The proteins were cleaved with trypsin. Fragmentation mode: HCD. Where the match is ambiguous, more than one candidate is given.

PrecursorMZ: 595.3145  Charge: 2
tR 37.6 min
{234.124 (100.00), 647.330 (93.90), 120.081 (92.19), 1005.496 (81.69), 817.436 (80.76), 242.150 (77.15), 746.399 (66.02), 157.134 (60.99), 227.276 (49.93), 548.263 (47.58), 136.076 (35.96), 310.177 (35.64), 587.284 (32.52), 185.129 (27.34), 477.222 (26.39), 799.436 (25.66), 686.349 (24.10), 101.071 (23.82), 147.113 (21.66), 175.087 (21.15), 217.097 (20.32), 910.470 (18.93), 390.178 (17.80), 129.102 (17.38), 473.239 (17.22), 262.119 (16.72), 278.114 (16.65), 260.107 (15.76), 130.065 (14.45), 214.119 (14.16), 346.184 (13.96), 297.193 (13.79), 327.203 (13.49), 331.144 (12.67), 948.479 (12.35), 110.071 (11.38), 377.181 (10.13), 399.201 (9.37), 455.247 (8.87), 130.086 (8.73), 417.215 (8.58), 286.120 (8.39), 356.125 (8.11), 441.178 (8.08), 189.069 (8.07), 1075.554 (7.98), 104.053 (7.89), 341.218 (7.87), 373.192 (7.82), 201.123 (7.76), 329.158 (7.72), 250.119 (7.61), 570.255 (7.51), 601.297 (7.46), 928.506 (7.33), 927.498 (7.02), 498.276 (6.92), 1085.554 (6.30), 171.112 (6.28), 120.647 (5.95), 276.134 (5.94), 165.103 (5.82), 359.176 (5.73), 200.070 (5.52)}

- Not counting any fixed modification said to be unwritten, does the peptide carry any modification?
  None.

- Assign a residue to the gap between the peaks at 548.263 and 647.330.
  Gap: 99.067 | Match: valine (V) | Residue mass: 99.068

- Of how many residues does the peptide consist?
  Number of residues: 13.

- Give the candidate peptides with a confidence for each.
  1. ALGMAVVAMGGGR: high, 99%

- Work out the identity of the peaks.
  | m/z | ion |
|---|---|
| 104.053 | immonium M |
| 157.134 | a2 |
| 171.112 | int(LG) |
| 185.129 | b2 |
| 189.069 | int(GM) |
| 242.150 | b3 |
| 260.107 | int(GMA) |
| 329.158 | y4-NH3 |
| 341.218 | int(AVVA) |
| 346.184 | y4 |
| 359.176 | int(GMAV) |
| 373.192 | b4 |
| 477.222 | y5 |
| 548.263 | y6 |
| 647.330 | y7 |
| 746.399 | y8 |
| 817.436 | y9 |
| 948.479 | y10 |
| 1005.496 | y11 |